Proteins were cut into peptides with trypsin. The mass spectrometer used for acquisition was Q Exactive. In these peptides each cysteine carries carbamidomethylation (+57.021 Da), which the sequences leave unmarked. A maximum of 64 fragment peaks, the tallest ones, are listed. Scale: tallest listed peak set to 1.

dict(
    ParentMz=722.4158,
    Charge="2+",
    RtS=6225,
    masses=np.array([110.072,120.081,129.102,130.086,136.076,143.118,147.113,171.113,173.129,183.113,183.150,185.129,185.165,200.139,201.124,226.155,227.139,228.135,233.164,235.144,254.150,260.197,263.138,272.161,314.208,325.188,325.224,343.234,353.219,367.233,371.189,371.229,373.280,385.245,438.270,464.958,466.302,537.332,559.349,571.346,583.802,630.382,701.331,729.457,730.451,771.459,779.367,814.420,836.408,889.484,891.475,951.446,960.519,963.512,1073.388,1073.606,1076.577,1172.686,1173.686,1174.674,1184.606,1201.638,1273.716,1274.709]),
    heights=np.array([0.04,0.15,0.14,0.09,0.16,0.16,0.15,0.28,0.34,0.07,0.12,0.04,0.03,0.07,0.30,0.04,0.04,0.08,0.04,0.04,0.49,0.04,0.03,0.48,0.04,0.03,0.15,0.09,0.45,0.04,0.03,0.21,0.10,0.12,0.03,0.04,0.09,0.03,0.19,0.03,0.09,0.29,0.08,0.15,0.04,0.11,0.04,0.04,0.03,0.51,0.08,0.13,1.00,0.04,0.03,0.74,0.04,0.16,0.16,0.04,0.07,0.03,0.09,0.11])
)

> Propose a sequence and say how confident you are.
{"VATVIACVAGELLK": "99%"}

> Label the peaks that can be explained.
129.102  y1-H2O+
130.086  y1-NH3+
143.118  a2+
147.113  y1+
171.113  b2+
173.129  internal TV-CO
183.113  internal TV-H2O
185.129  internal IA
201.124  internal TV
228.135  internal VAG
254.150  b3-H2O+
260.197  y2+
272.161  b3+
314.208  internal TVI
343.234  a4+
353.219  b4-H2O+
371.229  b4+
373.280  y3+
385.245  internal ATVI
466.302  b5-H2O+
559.349  y5+
630.382  y6+
729.457  y7+
889.484  y8+
960.519  y9+
1073.606  y10+
1273.716  y12+
1274.709  y12+ M+1

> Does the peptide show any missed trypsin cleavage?
No site was missed.

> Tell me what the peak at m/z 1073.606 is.
That's y10+ at m/z 1073.606, in other words the last 10 residues (IACVAGELLK), charge 1+.